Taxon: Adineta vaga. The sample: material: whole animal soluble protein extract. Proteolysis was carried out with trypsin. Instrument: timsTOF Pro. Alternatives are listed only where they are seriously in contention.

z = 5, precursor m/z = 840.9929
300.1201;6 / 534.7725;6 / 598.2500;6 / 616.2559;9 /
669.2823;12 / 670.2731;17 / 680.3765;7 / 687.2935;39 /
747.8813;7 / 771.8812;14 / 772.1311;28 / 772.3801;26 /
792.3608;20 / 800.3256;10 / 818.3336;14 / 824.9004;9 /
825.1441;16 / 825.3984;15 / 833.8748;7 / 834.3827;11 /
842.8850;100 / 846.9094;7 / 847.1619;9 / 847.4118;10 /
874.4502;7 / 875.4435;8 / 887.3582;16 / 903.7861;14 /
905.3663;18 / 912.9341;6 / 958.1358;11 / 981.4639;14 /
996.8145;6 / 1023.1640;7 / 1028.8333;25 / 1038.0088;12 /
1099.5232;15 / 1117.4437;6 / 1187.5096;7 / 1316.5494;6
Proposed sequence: QLDGSDAMSPDPDYSSAYLILHTDNPSLEGHGHSFTIGR - fairly confident, 90%
Modified residues: none; Chemical formula: C181H270N50O64S; Protein match: Mitochondrial enolase superfamily member 1 (XAT740_LOCUS46027, A0A815ZPY9)
Peak assignments:
mz,ion
680.3765,y(6)
874.4502,y(8) +GH
534.7725,y(10)++ +GH
747.8813,y(14)++
912.9341,y(17)++ +TDN
981.4639,y(18)++ +H
1038.0088,y(19)++ +L
903.7861,y(25)+++
958.1358,y(26)+++ +Y
1028.8333,y(28)+++ +PD
1099.5232,y(30)+++ +PD
616.2559,b(6)
687.2935,b(7) +A
818.3336,b(8) +M
905.3663,b(9) +S
1117.4437,b(11) +PD
598.2500,b(6)-H2O
669.2823,b(7)-H2O
670.2731,b(7)-NH3
800.3256,b(8)-H2O
887.3582,b(9)-H2O
300.1201,internal SPD